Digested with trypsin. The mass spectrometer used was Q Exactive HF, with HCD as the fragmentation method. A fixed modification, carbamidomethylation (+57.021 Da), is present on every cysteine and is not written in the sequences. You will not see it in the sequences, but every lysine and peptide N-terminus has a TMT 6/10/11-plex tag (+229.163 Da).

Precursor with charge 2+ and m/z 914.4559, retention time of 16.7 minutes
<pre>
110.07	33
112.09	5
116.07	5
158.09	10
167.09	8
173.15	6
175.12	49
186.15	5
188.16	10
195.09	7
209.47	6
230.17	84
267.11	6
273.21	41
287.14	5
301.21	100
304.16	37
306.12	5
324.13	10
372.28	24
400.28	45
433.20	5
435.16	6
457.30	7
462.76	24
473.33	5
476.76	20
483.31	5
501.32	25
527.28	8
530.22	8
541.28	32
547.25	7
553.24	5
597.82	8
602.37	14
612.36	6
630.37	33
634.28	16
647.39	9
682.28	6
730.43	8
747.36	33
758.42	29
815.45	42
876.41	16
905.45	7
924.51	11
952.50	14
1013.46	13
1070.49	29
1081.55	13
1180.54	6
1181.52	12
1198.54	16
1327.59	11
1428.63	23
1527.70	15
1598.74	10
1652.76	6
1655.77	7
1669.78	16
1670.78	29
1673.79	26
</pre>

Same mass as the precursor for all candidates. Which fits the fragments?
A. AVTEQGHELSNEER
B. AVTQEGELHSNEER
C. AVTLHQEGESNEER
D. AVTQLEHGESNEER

A = AVTEQGHELSNEER. Matched b and y ions: 24 for A, 16 for B, 12 for C and 12 for D.

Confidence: 0.99
Ion assignments: imm. H = 110.07, imm. R-NH3 = 112.09, y1-NH3 = 158.09, int(GH-CO) = 167.09, y1 = 175.12, int(GH) = 195.09, tag ion = 230.17, int(HE) = 267.11, a1 = 273.21, y2-NH3 = 287.14, b1 = 301.21, y2 = 304.16, int(GHE-H2O) = 306.12, int(GHE) = 324.13, a2 = 372.28, b2 = 400.28, y3 = 433.20, a3 = 473.33, b7++ = 476.76, b3-H2O = 483.31, b3 = 501.32, y4-NH3 = 530.22, b8++ = 541.28, y4 = 547.25, b9++ = 597.82, a4 = 602.37, b4-H2O = 612.36, b4 = 630.37, y5 = 634.28, a5 = 730.43, y6 = 747.36, b5 = 758.42, b6 = 815.45, y7 = 876.41, precursor-H2O++ = 905.45, a7 = 924.51, b7 = 952.50, y8 = 1013.46, y9 = 1070.49, b8 = 1081.55, y10-H2O = 1180.54, y10-NH3 = 1181.52, y10 = 1198.54, y11 = 1327.59, y12 = 1428.63, y13 = 1527.70